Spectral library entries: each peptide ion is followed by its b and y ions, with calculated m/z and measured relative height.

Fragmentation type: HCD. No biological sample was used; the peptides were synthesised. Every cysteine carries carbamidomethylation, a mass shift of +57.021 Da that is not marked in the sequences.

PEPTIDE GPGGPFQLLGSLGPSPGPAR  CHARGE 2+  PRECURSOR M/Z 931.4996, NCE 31
155.081	7	b2
175.119	8	y1
212.103	5	b3
269.124	11	b4
343.209	4	y3
366.177	4	b5
400.230	3	y4
497.283	26	y5
513.246	16	b6
611.351	2	y13++
641.304	10	b7
681.368	22	y7
738.389	58	y8
754.388	12	b8
797.441	5	y16++
825.952	2	y17++
851.473	21	y9
867.472	11	b9
902.989	5	y19++
924.494	2	b10
938.505	22	y10
995.527	100	y11
1011.526	3	b11
1108.611	73	y12
1124.610	3	b12
1181.631	1	b13
1221.695	47	y13
1349.754	18	y14
1365.716	1	b15
1496.822	4	y15
1593.875	5	y16
1650.896	1	y17
1707.918	7	y18

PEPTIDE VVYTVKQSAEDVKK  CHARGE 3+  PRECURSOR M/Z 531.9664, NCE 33
147.113	9	y1
199.144	30	b2
275.208	11	y2
374.276	12	y3
463.255	1	b4
489.303	4	y4
516.788	14	y9++
566.322	12	y10++
616.846	23	y11++
618.346	4	y5
689.383	19	y6
698.378	100	y12++
747.912	17	y13++
776.415	13	y7
904.473	13	y8
1032.568	10	y9
1131.637	4	y10

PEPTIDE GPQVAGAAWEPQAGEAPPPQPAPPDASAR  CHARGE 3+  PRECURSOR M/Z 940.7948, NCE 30
155.081	2	b2
175.119	3	y1
283.140	4	b3
357.182	15	y7++
382.208	5	b4
404.225	12	y4
441.227	3	y9++
453.246	4	b5
553.783	8	y11++
581.304	5	b7
602.309	69	y12++
616.305	5	y6
650.836	100	y13++
652.341	8	b8
686.354	4	y14++
713.358	16	y7
784.395	4	y8
838.421	6	b9
881.448	45	y9
927.461	4	y19++
967.463	15	b10
1009.506	3	y10
1106.559	21	y11
1192.575	2	b12
1203.612	24	y12
1263.612	2	b13
1300.664	24	y13
1371.702	2	y14
1520.713	9	b16
1557.766	2	y16

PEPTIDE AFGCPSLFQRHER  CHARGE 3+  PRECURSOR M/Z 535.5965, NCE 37
175.119	18	y1
219.113	16	b2
276.134	28	b3
304.162	1	y2
436.728	1	y6++
441.220	7	y3
493.270	2	y7++
536.786	5	y8++
585.312	75	y9++
665.328	16	y10++
693.838	100	y11++
767.373	5	y12++

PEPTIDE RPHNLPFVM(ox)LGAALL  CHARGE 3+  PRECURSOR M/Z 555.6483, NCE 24
132.102	41	y1
245.186	18	y2
254.161	11	b2
309.677	2	b5++
316.223	1	y3
431.738	1	b7++
481.272	3	b8++
554.790	13	b9++
611.332	9	b10++
618.347	5	b5
639.842	28	b11++
675.361	71	b12++
710.880	100	b13++
767.422	17	b14++
961.537	2	b8

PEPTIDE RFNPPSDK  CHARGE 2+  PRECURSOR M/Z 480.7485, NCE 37
147.113	37	y1
258.140	6	b4++
262.140	15	y2
304.177	6	b2
306.666	1	b5++
349.172	5	y3
350.182	1	b6++
418.220	100	b3
446.225	12	y4
515.273	8	b4
543.277	18	y5
612.325	10	b5
699.357	12	b6
814.384	36	b7

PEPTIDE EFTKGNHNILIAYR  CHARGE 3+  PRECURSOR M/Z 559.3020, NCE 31
175.119	11	y1
277.118	8	b2
338.182	5	y2
407.696	12	b7++
409.219	31	y3
464.717	36	b8++
500.290	4	y8++
521.259	9	b9++
522.303	68	y4
577.801	5	b10++
585.823	9	y10++
635.388	100	y5
649.870	12	y11++
677.325	1	b6
700.394	27	y12++
748.472	33	y6
773.928	4	y13++
814.384	7	b7
862.515	24	y7
928.427	2	b8
999.573	2	y8
1170.638	4	y10

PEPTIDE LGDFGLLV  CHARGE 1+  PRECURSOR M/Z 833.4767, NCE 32
171.113	10	b2
231.170	16	y2
286.140	53	b3
401.276	2	y4
433.208	19	b4
490.230	100	b5
548.344	2	y5
603.314	97	b6
716.398	18	b7

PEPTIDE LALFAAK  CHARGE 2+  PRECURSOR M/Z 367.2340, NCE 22
147.113	3	y1
185.128	45	b2
218.150	5	y2
275.173	5	y5++
289.187	9	y3
298.213	3	b3
436.255	24	y4
549.340	100	y5
620.377	69	y6